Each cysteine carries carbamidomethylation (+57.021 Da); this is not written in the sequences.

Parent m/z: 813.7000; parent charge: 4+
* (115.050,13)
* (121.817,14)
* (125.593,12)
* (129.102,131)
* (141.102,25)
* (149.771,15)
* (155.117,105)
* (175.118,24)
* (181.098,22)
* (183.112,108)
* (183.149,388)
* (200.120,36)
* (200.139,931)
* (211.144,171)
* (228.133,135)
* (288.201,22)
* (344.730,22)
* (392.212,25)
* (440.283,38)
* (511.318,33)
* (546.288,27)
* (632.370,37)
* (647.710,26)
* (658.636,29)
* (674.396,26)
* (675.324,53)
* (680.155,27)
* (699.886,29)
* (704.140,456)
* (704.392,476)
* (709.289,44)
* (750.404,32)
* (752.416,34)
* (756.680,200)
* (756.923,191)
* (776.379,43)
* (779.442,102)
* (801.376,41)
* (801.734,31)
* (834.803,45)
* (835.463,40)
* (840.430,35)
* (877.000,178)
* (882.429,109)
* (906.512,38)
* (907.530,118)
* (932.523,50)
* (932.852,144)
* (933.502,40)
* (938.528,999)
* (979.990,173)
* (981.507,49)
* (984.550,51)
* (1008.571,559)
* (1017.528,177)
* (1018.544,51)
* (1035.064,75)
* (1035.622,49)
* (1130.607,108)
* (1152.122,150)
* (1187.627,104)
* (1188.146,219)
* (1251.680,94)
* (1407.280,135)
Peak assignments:
175.118  y1
183.149  internal IP-CO
200.139  a2
211.144  internal IP
228.133  b2
440.283  internal PTLK
632.370  y6
756.680  y27(4+)
779.442  y7
834.803  y22(3+)
877.000  b16(2+)
907.530  y8
938.528  y25(3+)
1008.571  y27(3+)
1035.064  y18(2+)
1035.622  y9
1152.122  y20(2+)
1187.627  y21(2+)
1251.680  y22(2+)
1407.280  y25(2+)
Best match: NIPIPTLKAYAEALKENSYVKKFSIVGTR with an M+1 precursor (90%)
PTMs: none
Share of listed intensity explained: 57%
Bonds covered: 12 of 28
Source protein: Tropomodulin-1 (TMOD1, P28289)
Protein positions: 207-235
Order not shown by the fragments: N1-I2, P3-I4, P5-L7, Y10-A11, E12-E16, N17-V20, S24-T28

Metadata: The sample was sourced from Homo sapiens. The proteins had been digested by trypsin. Method used for fragmentation: HCD.